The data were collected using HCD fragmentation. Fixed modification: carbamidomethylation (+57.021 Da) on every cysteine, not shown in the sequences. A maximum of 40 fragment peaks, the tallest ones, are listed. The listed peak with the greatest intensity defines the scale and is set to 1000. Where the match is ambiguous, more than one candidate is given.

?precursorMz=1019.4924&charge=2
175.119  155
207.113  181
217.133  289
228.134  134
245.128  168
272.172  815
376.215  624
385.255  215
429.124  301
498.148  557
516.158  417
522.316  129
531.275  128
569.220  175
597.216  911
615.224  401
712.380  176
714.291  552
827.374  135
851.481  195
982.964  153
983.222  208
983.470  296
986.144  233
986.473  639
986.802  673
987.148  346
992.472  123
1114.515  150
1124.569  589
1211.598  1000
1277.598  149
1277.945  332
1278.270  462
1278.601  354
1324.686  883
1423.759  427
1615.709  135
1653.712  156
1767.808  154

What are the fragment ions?
* 175.12 = y1
* 272.17 = y2
* 385.26 = y3
* 522.32 = y4
* 851.48 = y7
* 1124.57 = y10
* 1211.60 = y11
* 1324.69 = y12
* 1423.76 = y13
* 712.38 = y13^2
* 429.12 = b4
* 516.16 = b5
* 615.22 = b6
* 714.29 = b7
* 827.37 = b8
* 1653.71 = b16
* 498.15 = b5-H2O
* 597.22 = b6-H2O

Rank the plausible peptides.
[Gln->pyro-Glu]-QDSDSVVLSGTDSELHIPR
Confidence in the match: very strong
Other contenders: n/a

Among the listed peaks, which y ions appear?
y1, y2, y3, y4, y7, y10, y11, y12 and y13.

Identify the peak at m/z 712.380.
That peak, m/z 712.380, is y13^2: the last 13 residues (VLSGTDSELHIPR), charge 2+.

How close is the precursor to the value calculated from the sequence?
The m/z should be 1019.4898 in theory, so the error is +2.5 ppm.

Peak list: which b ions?
b4, b5, b6, b7, b8 and b16.